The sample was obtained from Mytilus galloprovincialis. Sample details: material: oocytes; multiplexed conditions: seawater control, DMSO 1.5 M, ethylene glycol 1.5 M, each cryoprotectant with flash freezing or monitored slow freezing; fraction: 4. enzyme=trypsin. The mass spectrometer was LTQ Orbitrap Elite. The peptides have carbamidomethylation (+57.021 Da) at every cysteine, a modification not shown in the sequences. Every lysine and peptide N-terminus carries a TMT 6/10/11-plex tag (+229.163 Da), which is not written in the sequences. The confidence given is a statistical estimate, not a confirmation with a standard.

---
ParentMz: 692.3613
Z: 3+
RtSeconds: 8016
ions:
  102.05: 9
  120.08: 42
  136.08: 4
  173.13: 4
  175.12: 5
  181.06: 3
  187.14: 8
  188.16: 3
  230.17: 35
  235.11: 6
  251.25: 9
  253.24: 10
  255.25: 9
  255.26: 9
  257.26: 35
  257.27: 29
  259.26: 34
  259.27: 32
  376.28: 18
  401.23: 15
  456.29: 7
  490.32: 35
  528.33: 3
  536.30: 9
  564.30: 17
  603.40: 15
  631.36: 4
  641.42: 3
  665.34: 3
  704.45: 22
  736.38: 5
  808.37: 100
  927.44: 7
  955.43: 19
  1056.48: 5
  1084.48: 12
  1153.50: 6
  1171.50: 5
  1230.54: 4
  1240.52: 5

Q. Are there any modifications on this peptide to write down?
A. Modifications to report: none.

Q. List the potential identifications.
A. GNYEDFESSLTLNK - high, 99%

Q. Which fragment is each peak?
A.
b5+: 808.37
imm(F): 120.08
y2+: 490.32
cleaved tag: 230.17
y4+: 704.45
b6+: 955.43
y1+: 376.28
b3+: 564.30
y3+: 603.40
b2+: 401.23
b7+: 1084.48
a3+: 536.30
imm(E): 102.05
a6+: 927.44
b8-H2O+: 1153.50
b9-H2O+: 1240.52
a7+: 1056.48
imm(Y): 136.08

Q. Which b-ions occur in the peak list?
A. b2, b3, b5, b6 and b7.